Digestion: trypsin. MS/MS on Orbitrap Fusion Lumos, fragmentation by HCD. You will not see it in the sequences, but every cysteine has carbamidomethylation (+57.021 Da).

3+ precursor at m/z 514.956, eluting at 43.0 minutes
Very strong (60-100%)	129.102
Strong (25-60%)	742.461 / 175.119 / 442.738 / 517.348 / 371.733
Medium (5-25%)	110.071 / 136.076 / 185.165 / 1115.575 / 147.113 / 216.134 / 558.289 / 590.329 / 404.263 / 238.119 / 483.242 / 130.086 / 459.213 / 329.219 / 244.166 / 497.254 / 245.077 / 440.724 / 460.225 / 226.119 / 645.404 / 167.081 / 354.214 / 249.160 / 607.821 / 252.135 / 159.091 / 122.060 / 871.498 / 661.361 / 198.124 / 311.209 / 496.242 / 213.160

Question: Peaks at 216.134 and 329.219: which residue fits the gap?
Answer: Delta = 113.085; match: leucine or isoleucine (L/I) (residue mass 113.084).

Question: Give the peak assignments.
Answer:
  175.119 y1
  404.263 y3
  517.348 y4
  645.404 y5
  742.461 y6
  371.733 y6^2
  871.498 y7
  1115.575 y9
  558.289 y9^2
  607.821 y10^2
  216.134 b2
  329.219 b3
  198.124 b2-H2O
  311.209 b3-H2O
  440.724 b8-H2O^2
  185.165 int. LV-CO
  213.160 int. LV
  226.119 int. PQ
  245.077 int. DE

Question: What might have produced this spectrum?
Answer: SKLVDEEPQLTKR
Estimated probability: 99%

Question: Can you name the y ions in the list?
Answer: y1, y3, y4, y5, y6, y7, y9 and y10.

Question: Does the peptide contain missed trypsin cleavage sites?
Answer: Yes, 2: after K2 and K12.

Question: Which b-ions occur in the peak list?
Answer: b2 and b3.